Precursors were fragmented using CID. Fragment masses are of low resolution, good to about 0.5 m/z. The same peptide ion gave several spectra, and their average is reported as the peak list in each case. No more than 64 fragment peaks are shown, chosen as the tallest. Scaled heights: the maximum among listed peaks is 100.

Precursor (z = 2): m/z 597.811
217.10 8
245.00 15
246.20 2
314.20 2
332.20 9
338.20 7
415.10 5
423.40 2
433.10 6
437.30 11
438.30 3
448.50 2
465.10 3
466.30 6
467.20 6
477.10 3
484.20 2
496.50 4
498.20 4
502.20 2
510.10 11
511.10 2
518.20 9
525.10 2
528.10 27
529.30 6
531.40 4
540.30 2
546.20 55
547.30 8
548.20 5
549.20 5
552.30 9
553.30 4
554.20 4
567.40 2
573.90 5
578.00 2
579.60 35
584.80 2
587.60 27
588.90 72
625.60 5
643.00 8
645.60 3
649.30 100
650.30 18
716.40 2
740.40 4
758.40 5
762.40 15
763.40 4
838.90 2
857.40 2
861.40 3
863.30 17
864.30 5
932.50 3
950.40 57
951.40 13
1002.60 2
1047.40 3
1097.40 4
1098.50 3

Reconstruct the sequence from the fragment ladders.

Taking the precursor at m/z 597.811 with its charge of 2+, we get a neutral mass of 1193.607 Da.

The y series is read from the C-terminus and starts from water plus a proton (19.018):
y2 338.20: +319.18 = a gap that fits R + Y (order open)
y3 437.30: +99.10 = V
y4 552.30: +115.00 = D
y5 649.30: +97.00 = P
y6 762.40: +113.10 = L/I
y7 863.30: +100.90 = T
y8 950.40: +87.10 = S
y9 1097.40: +147.00 = F
From the last y ion to the whole peptide (MH+): 97.21 = P

b ladder (N-terminus first), start = proton (1.007):
b2 245.00: +243.99 = a gap that fits D + E, or F + P, or L/I + M, or M(+15.99) + P (order open)
b3 332.20: +87.20 = S
b4 433.10: +100.90 = T
b5 546.20: +113.10 = L/I
b7 758.40: +212.20 = a gap that fits D + P, or L/I + V (order open)
b8 857.40: +99.00 = V
Remainder from the last b ion to MH+ minus water: 319.20 = a gap that fits R + Y (order open)

Partial sequence: PFSTLPDV[319.18]. I and L are not distinguished.

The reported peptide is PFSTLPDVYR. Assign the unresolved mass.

YR accounts for the 319.18 gap (calc. 319.164).
Total: 1193.608 Da calculated, 1193.607 Da from the precursor.

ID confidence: near certain
Assignments:
y2 +YR: 338.20
y3 +V: 437.30
y4 +D: 552.30
y5 +P: 649.30
y6 +L: 762.40
y7 +T: 863.30
y8 +S: 950.40
y9 +F: 1097.40
b2 +PF: 245.00
b3 +S: 332.20
b4 +T: 433.10
b5 +L: 546.20
b7 +PD: 758.40
b8 +V: 857.40
y8-H2O: 932.50
b3-H2O: 314.20
b4-H2O: 415.10
b5-H2O: 528.10
b7-H2O: 740.40
a2: 217.10
a5: 518.20
precursor-H2O^2: 588.90
y3 iso1: 438.30
b5 iso1: 547.30
y4 iso1: 553.30
y5 iso1: 650.30
y6 iso1: 763.40
y7 iso1: 864.30
y8 iso1: 951.40
y9 iso1: 1098.50